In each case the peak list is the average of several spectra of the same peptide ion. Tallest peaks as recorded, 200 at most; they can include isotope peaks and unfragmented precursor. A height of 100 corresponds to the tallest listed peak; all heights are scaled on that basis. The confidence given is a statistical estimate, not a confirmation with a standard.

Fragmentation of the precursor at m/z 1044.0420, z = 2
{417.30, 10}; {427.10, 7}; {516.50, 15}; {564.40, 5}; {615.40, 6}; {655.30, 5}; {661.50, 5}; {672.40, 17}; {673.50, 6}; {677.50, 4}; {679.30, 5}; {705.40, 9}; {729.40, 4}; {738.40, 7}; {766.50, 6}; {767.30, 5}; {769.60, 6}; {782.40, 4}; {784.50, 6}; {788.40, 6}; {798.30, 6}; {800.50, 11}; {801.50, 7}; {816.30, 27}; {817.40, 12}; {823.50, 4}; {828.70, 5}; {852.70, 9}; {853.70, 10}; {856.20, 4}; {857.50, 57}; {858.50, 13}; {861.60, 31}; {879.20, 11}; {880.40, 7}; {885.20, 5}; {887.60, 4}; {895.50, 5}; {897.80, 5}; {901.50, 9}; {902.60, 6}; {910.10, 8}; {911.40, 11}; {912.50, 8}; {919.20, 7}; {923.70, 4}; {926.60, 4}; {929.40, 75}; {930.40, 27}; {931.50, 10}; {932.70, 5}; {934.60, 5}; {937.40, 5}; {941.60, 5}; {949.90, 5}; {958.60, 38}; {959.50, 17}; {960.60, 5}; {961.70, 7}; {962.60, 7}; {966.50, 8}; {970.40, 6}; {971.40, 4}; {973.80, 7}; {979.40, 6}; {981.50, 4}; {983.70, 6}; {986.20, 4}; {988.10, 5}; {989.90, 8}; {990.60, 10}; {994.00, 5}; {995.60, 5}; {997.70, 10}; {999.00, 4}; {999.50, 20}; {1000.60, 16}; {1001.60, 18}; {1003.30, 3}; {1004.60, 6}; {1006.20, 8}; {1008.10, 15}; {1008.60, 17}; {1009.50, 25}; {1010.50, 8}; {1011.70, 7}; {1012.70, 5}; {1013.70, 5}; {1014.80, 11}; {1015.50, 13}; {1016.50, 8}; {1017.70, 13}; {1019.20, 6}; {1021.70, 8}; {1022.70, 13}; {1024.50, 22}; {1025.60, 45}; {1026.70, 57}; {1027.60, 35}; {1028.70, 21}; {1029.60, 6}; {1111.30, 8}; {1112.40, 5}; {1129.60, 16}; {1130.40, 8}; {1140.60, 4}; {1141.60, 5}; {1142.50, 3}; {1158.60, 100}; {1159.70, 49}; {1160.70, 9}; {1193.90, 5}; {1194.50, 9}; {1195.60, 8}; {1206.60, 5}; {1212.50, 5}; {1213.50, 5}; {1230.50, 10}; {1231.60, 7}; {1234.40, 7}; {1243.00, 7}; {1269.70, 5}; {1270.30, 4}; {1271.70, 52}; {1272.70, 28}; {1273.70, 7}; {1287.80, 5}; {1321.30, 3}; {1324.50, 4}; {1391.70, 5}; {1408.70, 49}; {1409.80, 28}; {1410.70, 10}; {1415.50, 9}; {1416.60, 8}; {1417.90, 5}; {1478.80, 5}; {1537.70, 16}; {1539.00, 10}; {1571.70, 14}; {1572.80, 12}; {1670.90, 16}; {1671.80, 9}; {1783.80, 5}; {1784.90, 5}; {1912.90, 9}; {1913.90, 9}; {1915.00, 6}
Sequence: YSDALEHLLSTGQGVVLER (prob. 0.99)
Molecular formula: C91H147N25O31; Calculated monoisotopic mass: 2086.0695 Da; Cleavages seen: 14 of 18; From protein: NADH dehydrogenase [ubiquinone] 1 alpha subcomplex subunit 10, mitochondrial (Ndufa10, Q561S0); Taxon: Rattus norvegicus
Annotation:
417.30: y3
615.40: y5
655.30: y6-NH3
672.40: y6
673.50: y6 M+1
679.30: b6
782.40: y7-H2O
788.40: a7
798.30: b7-H2O
800.50: y7
801.50: y7 M+1
816.30: b7
817.40: b7 M+1
857.50: y8
858.50: y8 M+1
861.60: y16(2+)
901.50: a8
910.10: y17-H2O(2+)
911.40: b8-H2O
929.40: b8
930.40: b8 M+1
958.60: y9
959.50: y9 M+1
1024.50: b9-H2O
1129.60: b10
1130.40: b10 M+1
1140.60: y11-H2O
1141.60: y11-NH3
1142.50: y11-NH3 M+1
1158.60: y11
1159.70: y11 M+1
1212.50: b11-H2O
1230.50: b11
1231.60: b11 M+1
1271.70: y12
1272.70: y12 M+1
1391.70: y13-NH3
1408.70: y13
1409.80: y13 M+1
1415.50: b13
1416.60: b13 M+1
1537.70: y14
1571.70: b15
1572.80: b15 M+1
1670.90: b16
1671.80: b16 M+1
1783.80: b17
1784.90: b17 M+1
1912.90: b18
1913.90: b18 M+1

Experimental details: The sample under study is from Rattus norvegicus. The fragmentation method was CID. Fragments were measured at unit resolution, so match them within 0.5 m/z.